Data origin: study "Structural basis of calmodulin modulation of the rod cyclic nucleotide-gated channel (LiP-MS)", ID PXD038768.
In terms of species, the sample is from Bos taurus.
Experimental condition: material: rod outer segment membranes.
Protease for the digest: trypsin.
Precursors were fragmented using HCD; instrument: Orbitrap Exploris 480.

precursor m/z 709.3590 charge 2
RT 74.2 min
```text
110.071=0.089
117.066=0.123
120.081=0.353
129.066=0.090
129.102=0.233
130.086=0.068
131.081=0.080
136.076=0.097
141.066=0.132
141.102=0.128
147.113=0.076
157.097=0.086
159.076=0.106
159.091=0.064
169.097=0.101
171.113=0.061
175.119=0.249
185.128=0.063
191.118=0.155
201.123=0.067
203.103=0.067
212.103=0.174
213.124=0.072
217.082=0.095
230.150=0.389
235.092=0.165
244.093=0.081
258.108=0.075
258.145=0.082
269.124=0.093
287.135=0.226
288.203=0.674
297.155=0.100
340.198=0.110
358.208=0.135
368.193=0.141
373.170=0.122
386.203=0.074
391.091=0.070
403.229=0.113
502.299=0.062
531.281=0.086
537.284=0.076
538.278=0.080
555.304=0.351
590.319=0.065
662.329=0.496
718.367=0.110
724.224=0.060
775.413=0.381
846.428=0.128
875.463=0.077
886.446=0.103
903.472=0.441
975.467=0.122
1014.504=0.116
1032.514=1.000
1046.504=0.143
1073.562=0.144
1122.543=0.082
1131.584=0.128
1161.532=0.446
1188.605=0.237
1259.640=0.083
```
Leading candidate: GTAGVEQIC(cam)VDIR, 0.99
Modified residues: carbamidomethylation on C9
Chemical formula: C58H100N18O21S
Calculated mass: 1416.7031 Da
Explained intensity: 55%
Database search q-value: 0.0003
Organism: Bos taurus
Measured neutral mass: 1416.703 Da
Order taken from the database: G1-T2
Peak annotations: [(175.119, "y1+"), (288.203, "y2+"), (403.229, "y3+"), (502.299, "y4+"), (662.329, "y5+"), (775.413, "y6+"), (903.472, "y7+"), (1032.514, "y8+"), (1131.584, "y9+"), (1188.605, "y10+"), (1259.640, "y11+"), (159.076, "b2+"), (287.135, "b4+"), (386.203, "b5+"), (886.446, "y7-NH3+"), (1014.504, "y8-H2O+"), (141.066, "b2-H2O+"), (212.103, "b3-H2O+"), (269.124, "b4-H2O+"), (368.193, "b5-H2O+"), (131.081, "a2+"), (358.208, "a5+"), (129.066, "int AG"), (129.102, "int GV-CO"), (157.097, "int GV"), (258.108, "int EQ")]